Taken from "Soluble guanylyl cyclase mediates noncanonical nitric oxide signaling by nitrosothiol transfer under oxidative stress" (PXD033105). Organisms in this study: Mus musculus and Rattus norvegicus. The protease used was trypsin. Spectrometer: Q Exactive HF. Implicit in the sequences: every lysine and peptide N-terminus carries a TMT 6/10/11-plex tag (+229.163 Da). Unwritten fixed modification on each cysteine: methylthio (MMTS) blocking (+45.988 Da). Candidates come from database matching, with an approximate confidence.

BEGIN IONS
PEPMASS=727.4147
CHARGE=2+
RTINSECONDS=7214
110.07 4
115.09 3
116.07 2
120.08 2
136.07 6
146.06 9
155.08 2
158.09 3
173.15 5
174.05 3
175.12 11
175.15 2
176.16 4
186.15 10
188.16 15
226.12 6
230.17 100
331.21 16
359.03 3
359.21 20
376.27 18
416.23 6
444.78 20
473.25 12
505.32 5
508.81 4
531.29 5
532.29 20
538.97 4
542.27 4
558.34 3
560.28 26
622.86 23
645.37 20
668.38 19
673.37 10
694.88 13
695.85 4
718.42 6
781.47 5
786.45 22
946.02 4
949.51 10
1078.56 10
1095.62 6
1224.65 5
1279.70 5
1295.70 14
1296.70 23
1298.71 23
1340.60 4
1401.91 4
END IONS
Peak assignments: 230.17 = intact tag | 560.28 = b(4) | 786.45 = b(6) | 645.37 = a(5) | 359.21 = b(1) | 532.29 = a(4) | 668.38 = y(3) | 376.27 = y(1) | 331.21 = a(1) | 473.25 = b(3) | 1078.56 = b(8) | 673.37 = b(5) | 949.51 = b(7) | 1095.62 = y(8) | 136.07 = Imm-Y | 416.23 = b(2) | 505.32 = y(2) | 781.47 = y(4) | 542.27 = b(4)-H2O
Suggested sequence: EGGSLIYEK
How sure: 0.99
Monoisotopic mass: 1452.8230 Da | Mass error: -5.6 ppm | Explained intensity: 57% | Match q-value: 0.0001 | Precursor neutral mass: 1452.815 Da